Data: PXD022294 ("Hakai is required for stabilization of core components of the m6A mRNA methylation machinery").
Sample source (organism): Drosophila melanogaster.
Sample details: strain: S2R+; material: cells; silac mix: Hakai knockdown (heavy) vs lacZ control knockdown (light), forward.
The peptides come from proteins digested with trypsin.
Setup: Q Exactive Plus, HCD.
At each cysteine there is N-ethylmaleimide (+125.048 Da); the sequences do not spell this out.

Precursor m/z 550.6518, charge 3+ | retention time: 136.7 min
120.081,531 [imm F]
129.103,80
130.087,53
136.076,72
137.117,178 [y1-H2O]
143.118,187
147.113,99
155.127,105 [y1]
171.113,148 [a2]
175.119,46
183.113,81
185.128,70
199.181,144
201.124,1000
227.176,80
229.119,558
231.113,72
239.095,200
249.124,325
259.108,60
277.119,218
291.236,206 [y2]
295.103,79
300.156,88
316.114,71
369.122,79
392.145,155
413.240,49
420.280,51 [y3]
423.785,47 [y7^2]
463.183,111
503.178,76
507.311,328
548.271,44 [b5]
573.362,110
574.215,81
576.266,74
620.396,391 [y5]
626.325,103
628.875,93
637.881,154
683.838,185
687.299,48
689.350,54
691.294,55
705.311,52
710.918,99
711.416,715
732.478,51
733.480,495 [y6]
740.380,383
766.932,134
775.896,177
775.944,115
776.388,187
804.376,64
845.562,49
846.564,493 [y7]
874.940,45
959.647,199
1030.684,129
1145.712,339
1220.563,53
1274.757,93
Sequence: TPFTTQQLLSLEK[+8.0142]K[+8.0142]
Assignment confidence: 85%
Calculated mass: 1648.9371 Da | Precursor mass error: -2.1 ppm | Explained intensity: 25% | Bond coverage: 7 of 13 | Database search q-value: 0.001 | Protein: Muscle segmentation homeobox (Dr, Q03372) | Location: 426-439 | Organism: Drosophila melanogaster | Order taken from the database: T1-T5, S10-L11